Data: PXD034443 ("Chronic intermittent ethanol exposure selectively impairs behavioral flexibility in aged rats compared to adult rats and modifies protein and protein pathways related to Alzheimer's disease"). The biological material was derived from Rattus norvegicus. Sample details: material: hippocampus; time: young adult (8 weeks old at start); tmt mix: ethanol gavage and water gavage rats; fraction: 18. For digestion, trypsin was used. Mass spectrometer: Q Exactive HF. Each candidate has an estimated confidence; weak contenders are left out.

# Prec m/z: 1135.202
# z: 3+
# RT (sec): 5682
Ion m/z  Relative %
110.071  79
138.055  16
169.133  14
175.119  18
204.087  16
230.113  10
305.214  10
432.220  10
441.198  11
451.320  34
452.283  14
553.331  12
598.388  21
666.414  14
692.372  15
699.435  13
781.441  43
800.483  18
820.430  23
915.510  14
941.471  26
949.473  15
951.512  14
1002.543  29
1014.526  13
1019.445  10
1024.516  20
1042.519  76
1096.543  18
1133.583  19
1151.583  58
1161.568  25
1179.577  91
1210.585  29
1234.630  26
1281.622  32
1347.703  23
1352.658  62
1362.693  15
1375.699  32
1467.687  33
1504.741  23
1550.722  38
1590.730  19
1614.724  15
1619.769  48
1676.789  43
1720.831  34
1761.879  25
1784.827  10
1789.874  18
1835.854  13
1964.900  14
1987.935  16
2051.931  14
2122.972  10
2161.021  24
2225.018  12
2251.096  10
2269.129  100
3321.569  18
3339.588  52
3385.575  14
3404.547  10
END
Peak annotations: 175.119: y1 +R, 432.220: y3 +QE, 692.372: y5 +FL, 820.430: y6 +Q, 949.473: y7 +E, 1096.543: y8 +F, 1210.585: y9 +N, 1281.622: y10 +A, 1352.658: y11 +A, 1467.687: y12 +D, 1614.724: y13 +M(ox), 1784.827: y15 +GI, 2225.018: y19, 452.283: b1 +(tmtpro)-F, 553.331: b2 +T, 666.414: b3 +L, 781.441: b4 +D, 941.471: b5 +C(cam), 1042.519: b6 +T, 1179.577: b7 +H, 1375.699: b9 +PV, 1504.741: b10 +E, 1619.769: b11 +D, 1676.789: b12 +G, 1789.874: b13 +I, 2051.931: b15 +M(ox)D, 2122.972: b16 +A, 1550.722: b24++, 1720.831: y15-CH4SO, 1835.854: y16-CH4SO, 1964.900: y17-CH4SO, 2161.021: y19-CH4SO, 1024.516: b6-H2O, 1161.568: b7-H2O, 1987.935: b15-CH4SO, 1014.526: a6, 1151.583: a7, 1347.703: a9, 1761.879: a13, 441.198: internal-PVED, 110.071: imm(H), 305.214: intact tag
Putative peptide: (tmtpro)-FTLDC(cam)THPVEDGIM(ox)DAANFEQFLQER
Assignment confidence: 99%
Close rivals: none
Chemical formula: C142[13C]7H224N36[15N]2O49S2
Calculated mass: 3402.5821 Da
Matched intensity: 70%
Bonds covered: 23 of 25
Protein match: Large ribosomal subunit protein eL22 (Rpl22, P47198)
Location: 21-46
Precursor neutral mass: 3402.584 Da